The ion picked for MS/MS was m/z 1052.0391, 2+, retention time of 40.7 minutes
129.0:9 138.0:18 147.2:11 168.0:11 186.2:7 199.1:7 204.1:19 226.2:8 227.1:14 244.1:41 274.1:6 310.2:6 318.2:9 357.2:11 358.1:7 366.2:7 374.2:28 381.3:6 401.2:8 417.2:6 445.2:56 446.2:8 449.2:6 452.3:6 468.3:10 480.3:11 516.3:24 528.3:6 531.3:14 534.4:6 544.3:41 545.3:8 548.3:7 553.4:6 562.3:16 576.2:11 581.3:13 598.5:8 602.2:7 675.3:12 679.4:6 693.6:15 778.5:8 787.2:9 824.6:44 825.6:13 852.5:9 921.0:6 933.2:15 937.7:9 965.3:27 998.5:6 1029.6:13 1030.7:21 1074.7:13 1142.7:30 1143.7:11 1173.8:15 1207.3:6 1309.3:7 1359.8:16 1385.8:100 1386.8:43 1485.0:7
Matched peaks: 357.2 y_3 +LPK, 598.5 y_5 +LQ, 824.6 y_7 +PE, 937.7 y_8 +L, 1074.7 y_9 +H, 1173.8 y_10 +V, 1385.8 y_12 +PD, 693.6 y_12++, 1485.0 y_13 +V, 778.5 y_14++ +A, 965.3 y_17++ +PEM[Oxidation], 401.2 b_3 +[Carbamyl]-MPE, 548.3 b_4 +M[Oxidation], 1029.6 b_9, 226.2 y_2-H2O, 468.3 y_4-NH3, 531.3 b_4-NH3, 602.2 b_5-NH3, 244.1 a_2, 147.2 y_1 or a_1, 825.6 y_7 isotope, 1386.8 y_12 isotope
Best match: [Carbamyl]-MPEM[Oxidation]AVPDVHLPELQLPK
Confidence: 60%
Other contenders: [Carbamyl]-MP[Oxidation]EMAVPDVHLPELQLPK, probability 20%; [Carbamyl]-M[Oxidation]PEMAVPDVHLPELQLPK, probability 5%; none of these, probability 15%
The peaks do not settle the modification site.
Source protein: Periaxin (Prx, O55103)
Position in protein: 596-613
Protein's organism: Mus musculus
Neutral mass: 2102.064 Da

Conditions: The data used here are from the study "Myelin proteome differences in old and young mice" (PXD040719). Species sampled: Mus musculus. Recorded for this sample: strain: C57BL/6J; material: sciatic nerve myelin fraction (pooled nerves); extract: myelin isolated by sucrose gradient ultracentrifugation. Digestion was done with trypsin. Fragmentation: HCD; instrument: Orbitrap Fusion Lumos. Expect fragment mass errors of up to 0.5 m/z.